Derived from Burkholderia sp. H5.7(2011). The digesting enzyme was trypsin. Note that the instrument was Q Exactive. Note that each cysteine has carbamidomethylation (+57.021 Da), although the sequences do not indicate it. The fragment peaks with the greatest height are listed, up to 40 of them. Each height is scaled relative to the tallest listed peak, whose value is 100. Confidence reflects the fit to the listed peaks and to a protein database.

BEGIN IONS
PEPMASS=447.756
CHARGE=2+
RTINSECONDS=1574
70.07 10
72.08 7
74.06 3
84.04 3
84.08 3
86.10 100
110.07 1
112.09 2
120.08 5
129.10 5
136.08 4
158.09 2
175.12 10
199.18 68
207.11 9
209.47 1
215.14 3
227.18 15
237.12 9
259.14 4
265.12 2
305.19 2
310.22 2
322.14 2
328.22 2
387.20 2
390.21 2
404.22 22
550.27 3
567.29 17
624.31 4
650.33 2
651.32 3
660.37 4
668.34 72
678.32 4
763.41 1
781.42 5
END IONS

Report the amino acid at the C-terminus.
Arginine, symbol R.

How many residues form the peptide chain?
The peptide has 8 residues.

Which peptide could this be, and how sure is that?
LITYGATR (99%)

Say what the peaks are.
{"175.12": "y1", "404.22": "y4", "567.29": "y5", "668.34": "y6", "781.42": "y7", "227.18": "b2", "328.22": "b3", "158.09": "y1-NH3", "259.14": "y2-NH3", "387.20": "y4-NH3", "650.33": "y6-H2O", "763.41": "y7-H2O", "310.22": "b3-H2O", "199.18": "a2", "215.14": "int. IT", "237.12": "int. TY-CO", "265.12": "int. TY", "322.14": "int. TYG", "74.06": "immonium T", "86.10": "immonium L/I", "112.09": "immonium R-NH3", "136.08": "immonium Y"}